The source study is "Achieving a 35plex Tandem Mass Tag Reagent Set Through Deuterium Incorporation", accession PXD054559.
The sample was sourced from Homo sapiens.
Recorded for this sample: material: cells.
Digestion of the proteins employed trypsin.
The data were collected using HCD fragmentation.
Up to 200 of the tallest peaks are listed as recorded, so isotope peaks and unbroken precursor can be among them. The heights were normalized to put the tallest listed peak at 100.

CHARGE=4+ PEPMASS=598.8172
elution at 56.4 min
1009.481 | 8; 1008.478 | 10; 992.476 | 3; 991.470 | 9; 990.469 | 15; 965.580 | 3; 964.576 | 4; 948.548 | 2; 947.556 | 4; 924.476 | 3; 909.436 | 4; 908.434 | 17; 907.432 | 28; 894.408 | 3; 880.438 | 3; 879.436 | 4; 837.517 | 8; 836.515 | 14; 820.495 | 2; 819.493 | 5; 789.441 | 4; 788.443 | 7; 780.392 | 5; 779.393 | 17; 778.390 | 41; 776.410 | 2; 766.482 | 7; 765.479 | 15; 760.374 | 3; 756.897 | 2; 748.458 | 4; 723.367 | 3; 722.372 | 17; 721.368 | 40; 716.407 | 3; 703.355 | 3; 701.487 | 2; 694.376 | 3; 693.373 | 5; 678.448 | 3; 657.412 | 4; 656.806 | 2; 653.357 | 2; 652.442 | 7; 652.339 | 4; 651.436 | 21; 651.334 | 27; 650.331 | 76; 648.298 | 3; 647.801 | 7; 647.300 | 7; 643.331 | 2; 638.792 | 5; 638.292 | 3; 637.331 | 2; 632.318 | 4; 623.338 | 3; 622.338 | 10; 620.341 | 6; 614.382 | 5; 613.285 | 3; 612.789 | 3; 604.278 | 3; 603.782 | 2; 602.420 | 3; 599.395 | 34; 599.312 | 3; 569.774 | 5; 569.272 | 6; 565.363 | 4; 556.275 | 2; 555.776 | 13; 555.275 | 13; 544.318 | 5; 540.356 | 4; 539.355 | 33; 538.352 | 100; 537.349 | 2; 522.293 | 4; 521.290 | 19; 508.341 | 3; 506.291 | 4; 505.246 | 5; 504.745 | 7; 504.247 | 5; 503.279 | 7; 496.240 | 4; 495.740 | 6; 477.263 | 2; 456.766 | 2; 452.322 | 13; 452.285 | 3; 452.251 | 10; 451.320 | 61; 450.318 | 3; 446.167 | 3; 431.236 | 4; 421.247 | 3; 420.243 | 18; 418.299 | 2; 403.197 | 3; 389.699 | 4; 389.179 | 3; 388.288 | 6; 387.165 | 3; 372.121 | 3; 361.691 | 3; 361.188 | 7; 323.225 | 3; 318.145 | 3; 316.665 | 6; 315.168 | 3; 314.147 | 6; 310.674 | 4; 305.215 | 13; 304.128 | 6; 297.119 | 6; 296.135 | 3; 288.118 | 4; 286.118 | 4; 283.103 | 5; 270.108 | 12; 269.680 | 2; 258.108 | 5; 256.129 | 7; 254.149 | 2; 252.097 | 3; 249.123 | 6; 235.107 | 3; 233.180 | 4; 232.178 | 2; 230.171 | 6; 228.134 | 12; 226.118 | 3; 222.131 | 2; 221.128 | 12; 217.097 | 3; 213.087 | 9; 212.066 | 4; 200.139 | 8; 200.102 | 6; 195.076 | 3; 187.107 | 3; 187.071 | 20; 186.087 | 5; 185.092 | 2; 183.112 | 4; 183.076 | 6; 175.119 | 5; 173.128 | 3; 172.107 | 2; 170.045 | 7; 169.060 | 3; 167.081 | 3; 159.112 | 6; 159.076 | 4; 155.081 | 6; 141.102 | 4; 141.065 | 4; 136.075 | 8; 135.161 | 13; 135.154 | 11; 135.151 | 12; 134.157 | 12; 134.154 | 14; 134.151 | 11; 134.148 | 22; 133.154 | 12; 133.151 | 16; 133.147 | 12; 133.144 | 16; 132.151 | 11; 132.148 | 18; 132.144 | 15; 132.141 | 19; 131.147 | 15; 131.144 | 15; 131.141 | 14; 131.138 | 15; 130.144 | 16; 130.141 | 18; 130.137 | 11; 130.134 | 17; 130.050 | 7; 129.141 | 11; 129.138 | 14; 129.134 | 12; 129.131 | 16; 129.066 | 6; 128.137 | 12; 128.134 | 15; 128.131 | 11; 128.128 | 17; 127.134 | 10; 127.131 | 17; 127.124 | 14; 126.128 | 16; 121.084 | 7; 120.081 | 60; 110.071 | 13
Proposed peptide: [+304.2071]-DTEAGETFSSVQANLSK[+304.2071]
Certainty: 0.99
Elemental formula: C90[13C]14H168N22[15N]4O37
Error: -0.7 ppm
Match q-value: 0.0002
Protein match: Replication factor C subunit 1 (RFC1, P35251)
Residues whose order the peaks leave open: F8-V11
Marked peaks:
immonium F 120.081
immonium F 13C 121.084
reporter 126.128
reporter 127.124
reporter 127.131
reporter 127.134
reporter 128.128
reporter 128.131
reporter 128.134
reporter 128.137
internal-AG 129.066
reporter 129.131
reporter 129.134
reporter 129.138
reporter 129.141
reporter 130.134
reporter 130.137
reporter 130.141
reporter 130.144
reporter 131.138
reporter 131.141
reporter 131.144
reporter 131.147
reporter 132.141
reporter 132.144
reporter 132.148
reporter 132.151
reporter 133.144
reporter 133.147
reporter 133.151
reporter 133.154
reporter 134.148
reporter 134.151
reporter 134.154
reporter 134.157
reporter 135.151
reporter 135.154
reporter 135.161
internal-GE-CO 159.076
internal-SV-CO 159.112
internal-GE-H2O 169.060
internal-QA-CO 172.107
internal-AN 186.087
internal-GE 187.071
internal-SV 187.107
internal-QA 200.102
internal-VQ-CO 200.139
internal-FS-H2O 217.097
internal-TF-CO 221.128
internal-TF-CO 13C 222.131
internal-VQ 228.134
internal-FS 235.107
internal-TF 249.123
internal-EAG 258.108
y2++ 269.680
internal-GET-H2O 270.108
internal-GET 288.118
intact tag 305.215
internal-QAN 314.147
internal-SVQ 315.168
b1 420.243
b1 13C 421.247
y1 451.320
y1 13C 452.322
b2-H2O 503.279
b2 521.290
b2 13C 522.293
y2 538.352
y2 13C 539.355
y2 13C2 540.356
a3 622.338
a3 13C 623.338
b3-H2O 632.318
b3 650.331
b3 13C 651.334
y3 651.436
b3 13C2 652.339
y3 13C 652.442
a4 693.373
a4 13C 694.376
b4-H2O 703.355
b4 721.368
b4 13C 722.372
y4-NH3 748.458
b5-H2O 760.374
y4 765.479
y4 13C 766.482
b5 778.390
b5 13C 779.393
b5 13C2 780.392
y5-NH3 819.493
y5-NH3 13C 820.495
y5 836.515
y5 13C 837.517
a6 879.436
a6 13C 880.438
b6 907.432
b6 13C 908.434
b6 13C2 909.436
y6-NH3 947.556
y6 964.576
y6 13C 965.580
b7-H2O 990.469
b7-H2O 13C 991.470
b7-H2O 13C2 992.476
b7 1008.478
b7 13C 1009.481